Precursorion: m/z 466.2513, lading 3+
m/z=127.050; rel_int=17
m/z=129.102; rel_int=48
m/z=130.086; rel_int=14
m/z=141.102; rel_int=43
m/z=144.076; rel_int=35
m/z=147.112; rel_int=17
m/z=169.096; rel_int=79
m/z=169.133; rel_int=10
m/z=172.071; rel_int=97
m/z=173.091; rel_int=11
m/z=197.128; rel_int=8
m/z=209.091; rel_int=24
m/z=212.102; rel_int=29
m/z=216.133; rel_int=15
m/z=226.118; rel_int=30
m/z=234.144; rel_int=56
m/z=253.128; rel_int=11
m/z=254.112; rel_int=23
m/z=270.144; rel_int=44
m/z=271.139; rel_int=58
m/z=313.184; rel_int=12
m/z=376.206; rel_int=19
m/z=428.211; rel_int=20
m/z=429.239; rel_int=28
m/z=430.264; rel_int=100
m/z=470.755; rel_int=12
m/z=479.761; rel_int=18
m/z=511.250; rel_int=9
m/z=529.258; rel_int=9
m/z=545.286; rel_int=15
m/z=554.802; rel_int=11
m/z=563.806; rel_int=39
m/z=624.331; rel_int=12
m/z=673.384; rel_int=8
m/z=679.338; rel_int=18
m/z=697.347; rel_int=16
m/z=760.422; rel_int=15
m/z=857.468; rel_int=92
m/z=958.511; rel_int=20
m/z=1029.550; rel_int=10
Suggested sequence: NGVPATPSKDPVSK, very strong, 99%
Calculated monoisotopic mass: 1395.7358 Da
Intensity explained: 87%
Neutral mass: 1395.732 Da
Residues whose order the peaks leave open: N1-G2, P11-V12
Interpreted peaks: 147.112 (y1) | 234.144 (y2) | 430.264 (y4) | 545.286 (y5) | 673.384 (y6) | 760.422 (y7) | 857.468 (y8) | 429.239 (y8++) | 958.511 (y9) | 479.761 (y9++) | 1029.550 (y10) | 563.806 (y11++) | 376.206 (y11+++) | 172.071 (b2) | 271.139 (b3) | 129.102 (y1-H2O) | 130.086 (y1-NH3) | 216.133 (y2-H2O) | 470.755 (y9-H2O++) | 554.802 (y11-H2O++) | 253.128 (b3-H2O) | 254.112 (b3-NH3) | 144.076 (a2) | 141.102 (internal PA-CO) | 169.096 (internal PA) | 169.133 (internal VP-CO) | 173.091 (internal AT) | 197.128 (internal VP) | 270.144 (internal PAT) | 313.184 (internal PSK) | 428.211 (internal PSKD) | 624.331 (internal PSKDPV)

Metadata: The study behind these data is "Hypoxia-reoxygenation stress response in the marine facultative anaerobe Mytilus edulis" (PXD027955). In terms of species, the sample is from Mytilus edulis. Sample details: material: digestive gland mitochondria; extract: phosphoprotein enrichment; treatment: hypoxia-reoxygenation (10 min anoxia, 15 min reoxygenation). Digestion was done with trypsin. For these measurements the instrument was Q Exactive.